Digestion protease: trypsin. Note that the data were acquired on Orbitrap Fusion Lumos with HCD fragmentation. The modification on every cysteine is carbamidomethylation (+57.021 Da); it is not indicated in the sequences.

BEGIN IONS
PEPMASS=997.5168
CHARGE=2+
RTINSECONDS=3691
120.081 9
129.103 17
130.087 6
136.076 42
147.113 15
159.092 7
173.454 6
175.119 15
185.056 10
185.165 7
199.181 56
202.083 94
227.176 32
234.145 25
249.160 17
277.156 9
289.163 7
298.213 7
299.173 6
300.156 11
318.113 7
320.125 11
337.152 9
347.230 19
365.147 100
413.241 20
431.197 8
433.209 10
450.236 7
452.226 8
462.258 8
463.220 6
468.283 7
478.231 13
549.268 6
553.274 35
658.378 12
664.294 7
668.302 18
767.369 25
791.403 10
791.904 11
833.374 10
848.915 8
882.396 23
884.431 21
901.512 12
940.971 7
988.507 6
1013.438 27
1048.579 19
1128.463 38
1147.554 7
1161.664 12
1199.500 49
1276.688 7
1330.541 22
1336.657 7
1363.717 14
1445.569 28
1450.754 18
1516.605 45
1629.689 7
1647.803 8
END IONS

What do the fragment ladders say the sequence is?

Precursor m/z 997.5168 at 2+ works out to 1993.019 Da neutral mass.

Reading from the C-terminal end, the y series starts at water plus a proton (19.018):
y1 147.113: +128.095 = K
y2 234.145: +87.032 = S
y3 347.230: +113.085 = L/I
y4 462.258: +115.028 = D
y6 658.378: +196.120 = a gap that fits P + V (order open)
y8 901.512: +243.134 = a gap that fits D + K, or R + S (order open)
y9 1048.579: +147.067 = F
y10 1161.664: +113.085 = L/I
y11 1276.688: +115.024 = D
y12 1363.717: +87.029 = S
y13 1450.754: +87.037 = S
The gap from the last y ion to the whole peptide (MH+) is 543.27, which corresponds to an unread stretch

b ladder from the N-terminus, baseline proton = 1.007:
b2 227.176: +226.169 = maybe L/I + L/I
b3 298.213: +71.037 = A
b4 413.241: +115.028 = D
b ion 833.374: +420.133 = an unread stretch
b ion 1336.657: +503.283 = an unread stretch
b ion 1647.803: +311.146 = an unread stretch
MH+ less water exceeds the last b ion by 328.21, corresponding to an unread stretch

Joining the ladders at b 413.241 and y 1450.754: 131.04 = M

These singly charged ions give only part of the sequence: <226.169>ADMSSDLF<243.134><196.120>DLSK. I and L are not distinguished.

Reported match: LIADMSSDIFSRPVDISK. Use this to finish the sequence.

Gap 226.169 -> LI (226.168)
Gap 243.134 -> SR (243.133)
Gap 196.120 -> PV (196.121)
Calculated mass 1993.019 Da; observed 1993.019 Da.

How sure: 99%
Peaks accounted for:
m/z 147.113: y1
m/z 234.145: y2
m/z 347.230: y3
m/z 462.258: y4
m/z 658.378: y6
m/z 901.512: y8
m/z 1048.579: y9
m/z 1161.664: y10
m/z 1276.688: y11
m/z 1363.717: y12
m/z 1450.754: y13
m/z 791.403: y14 2+
m/z 848.915: y15 2+
m/z 884.431: y16 2+
m/z 940.971: y17 2+
m/z 227.176: b2
m/z 298.213: b3
m/z 413.241: b4
m/z 833.374: b8
m/z 1336.657: b12
m/z 1647.803: b15
m/z 129.103: y1-H2O
m/z 130.087: y1-NH3
m/z 199.181: a2
m/z 988.507: p-H2O 2+
m/z 300.156: int. IAD
m/z 318.113: int. ADM
m/z 431.197: int. IADM
m/z 463.220: int. SDIF
m/z 120.081: imm. F
m/z 791.904: y14 2+ iso1